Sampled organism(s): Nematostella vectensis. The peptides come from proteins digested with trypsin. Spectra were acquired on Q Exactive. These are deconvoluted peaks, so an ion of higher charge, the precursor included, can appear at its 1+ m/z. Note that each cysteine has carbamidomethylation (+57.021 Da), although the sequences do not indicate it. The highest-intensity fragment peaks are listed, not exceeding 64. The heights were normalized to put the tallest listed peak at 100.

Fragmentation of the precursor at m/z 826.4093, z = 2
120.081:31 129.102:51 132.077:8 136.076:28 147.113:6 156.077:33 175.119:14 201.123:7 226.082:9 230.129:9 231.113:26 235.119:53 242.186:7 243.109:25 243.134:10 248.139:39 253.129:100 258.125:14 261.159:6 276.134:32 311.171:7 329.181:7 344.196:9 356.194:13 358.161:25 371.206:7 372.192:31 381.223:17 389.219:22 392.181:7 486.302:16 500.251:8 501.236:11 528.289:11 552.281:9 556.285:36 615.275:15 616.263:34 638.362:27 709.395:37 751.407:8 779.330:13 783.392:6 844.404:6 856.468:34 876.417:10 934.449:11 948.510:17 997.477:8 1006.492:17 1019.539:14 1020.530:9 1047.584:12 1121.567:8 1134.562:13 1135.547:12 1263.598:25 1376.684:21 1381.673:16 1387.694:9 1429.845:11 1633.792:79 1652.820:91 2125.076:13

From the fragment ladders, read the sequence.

The precursor at m/z 826.4093 with charge 2+ has a neutral mass of 1650.804 Da.

y ladder (C-terminus first), start = water + proton (19.018):
y1 156.077: +137.059 = H
y2 253.129: +97.052 = P
y3 381.223: +128.094 = K
y? 638.362: +257.139 = a gap (could be E + K, or R + T, in either order)
y? 709.395: +71.033 = A
y? 856.468: +147.073 = F
y? 1019.539: +163.071 = Y
y? 1134.562: +115.023 = D
y? 1263.598: +129.036 = E
y? 1376.684: +113.086 = L/I
Last y ion to MH+: 275.13 = a gap (could be F + Q, or K + M(+15.99), in either order)

b ions in order from the N-terminus, measured from a proton (1.007):
b2 276.134: +275.127 = a gap (could be F + Q, or K + M(+15.99), in either order)
b3 389.219: +113.085 = L/I

Reading, N- to C-terminus: {275.127}LEDYFA{257.139}KPH (unresolved stretches are given as masses). Read L as L or I.

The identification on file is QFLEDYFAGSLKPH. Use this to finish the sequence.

- QF: calculated 275.127, observed 275.127
- GSL: calculated 257.138, observed 257.139
Its calculated mass is 1650.804 Da, and the precursor gives 1650.804.

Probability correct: 99%
Ion assignments:
120.08	Imm-F
136.08	Imm-Y
156.08	y1
201.12	internal SL
235.12	y2-18
242.19	internal LK
243.13	internal LE
248.14	a2
253.13	y2
258.13	b2-18
261.16	internal FL
276.13	b2
329.18	internal AGSL
358.16	internal LED
371.21	b3-18
372.19	b3-17
381.22	y3
389.22	b3
500.25	b4-18
501.24	b4-17
615.28	b5-18
616.26	b5-17
638.36	y6
709.40	y7
779.33	b6-17
856.47	y8
1019.54	y9
1134.56	y10
1263.60	y11
1376.68	y12
1381.67	b12-18